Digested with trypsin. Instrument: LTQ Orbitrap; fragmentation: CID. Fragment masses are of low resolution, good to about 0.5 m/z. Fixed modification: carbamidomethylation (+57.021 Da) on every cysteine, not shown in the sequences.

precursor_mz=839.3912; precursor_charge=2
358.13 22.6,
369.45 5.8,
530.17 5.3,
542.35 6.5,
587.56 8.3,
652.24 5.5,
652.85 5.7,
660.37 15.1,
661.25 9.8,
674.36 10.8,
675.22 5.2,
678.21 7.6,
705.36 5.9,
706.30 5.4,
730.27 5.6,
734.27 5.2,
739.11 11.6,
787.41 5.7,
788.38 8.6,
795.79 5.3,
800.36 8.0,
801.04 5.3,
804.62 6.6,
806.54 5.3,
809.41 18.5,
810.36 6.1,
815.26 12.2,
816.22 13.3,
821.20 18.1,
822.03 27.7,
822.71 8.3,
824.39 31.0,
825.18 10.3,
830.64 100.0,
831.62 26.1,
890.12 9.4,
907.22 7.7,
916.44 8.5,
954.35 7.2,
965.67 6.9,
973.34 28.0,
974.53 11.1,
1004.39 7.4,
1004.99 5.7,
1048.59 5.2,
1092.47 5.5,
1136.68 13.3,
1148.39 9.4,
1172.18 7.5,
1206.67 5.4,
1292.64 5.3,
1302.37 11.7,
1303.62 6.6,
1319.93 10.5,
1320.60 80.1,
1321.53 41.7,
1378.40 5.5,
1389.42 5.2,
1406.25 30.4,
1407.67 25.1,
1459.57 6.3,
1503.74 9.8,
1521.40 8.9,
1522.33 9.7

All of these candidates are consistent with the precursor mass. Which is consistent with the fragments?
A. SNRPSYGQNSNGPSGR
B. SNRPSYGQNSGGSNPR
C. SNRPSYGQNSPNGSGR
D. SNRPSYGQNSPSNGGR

Pick B, SNRPSYGQNSGGSNPR.

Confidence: 99%
Matched peaks:
b3	358.13
y5	530.17
b5	542.35
y6	587.56
y7	674.36
y7 iso1	675.22
b6	705.36
a7	734.27
y14 2+	739.11
y8	788.38
y15 2+	795.79
p-H2O 2+	830.64
y9	916.44
y10	973.34
y10 iso1	974.53
b9	1004.39
y11	1136.68
b11	1148.39
y12-NH3	1206.67
b13	1292.64
y13-NH3	1303.62
y13	1320.60
y13 iso1	1321.53
y14-NH3	1459.57
b15	1503.74